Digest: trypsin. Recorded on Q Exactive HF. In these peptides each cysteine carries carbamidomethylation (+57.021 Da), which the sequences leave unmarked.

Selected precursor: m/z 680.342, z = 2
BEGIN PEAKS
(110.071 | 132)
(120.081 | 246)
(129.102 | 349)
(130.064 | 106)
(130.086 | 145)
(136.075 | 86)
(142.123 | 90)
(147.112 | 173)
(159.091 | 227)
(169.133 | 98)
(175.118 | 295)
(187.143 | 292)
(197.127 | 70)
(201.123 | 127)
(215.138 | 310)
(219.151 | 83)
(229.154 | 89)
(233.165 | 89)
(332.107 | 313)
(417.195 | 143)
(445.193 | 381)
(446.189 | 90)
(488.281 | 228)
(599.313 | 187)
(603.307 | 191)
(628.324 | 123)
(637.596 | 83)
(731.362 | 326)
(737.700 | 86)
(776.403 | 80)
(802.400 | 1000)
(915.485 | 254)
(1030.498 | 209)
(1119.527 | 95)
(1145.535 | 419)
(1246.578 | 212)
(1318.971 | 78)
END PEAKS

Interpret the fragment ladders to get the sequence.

The uncharged mass of the precursor at m/z 680.342 (2+) is 1358.669 Da.

y-ion ladder, read starting at the C-terminus, from H2O plus a proton (19.018):
y1 175.118: +156.100 = R
y? 488.281: +313.163 = a stretch that the mass alone does not identify
y? 603.307: +115.026 = D
y? 731.362: +128.055 = Q
y? 802.400: +71.038 = A
y? 915.485: +113.085 = L/I
y? 1030.498: +115.013 = D
y? 1145.535: +115.037 = D
y? 1246.578: +101.043 = T
Remaining mass between the last y ion and MH+: 113.10 = L/I

In the b series, reading runs from the N-terminus and begins at a proton (1.007):
b2 215.138: +214.131 = a gap that fits L/I + T (order open)
b4 445.193: +230.055 = maybe D + D

The steps fix LTDDLAQD{313.163}R, where a mass stands for residues that they leave open. Each L may be isoleucine.

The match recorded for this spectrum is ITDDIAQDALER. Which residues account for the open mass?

313.163: ALE, 313.164 by calculation
Total: 1358.668 Da calculated, 1358.669 Da from the precursor.

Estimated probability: 99%
Matched peaks: y1 175.118 | a2 187.143 | b2-H2O 197.127 | b2 215.138 | internal TDD 332.107 | a4 417.195 | b4 445.193 | y4 488.281 | y5 603.307 | y6 731.362 | y7 802.400 | y8 915.485 | y9 1030.498 | y10 1145.535 | y11 1246.578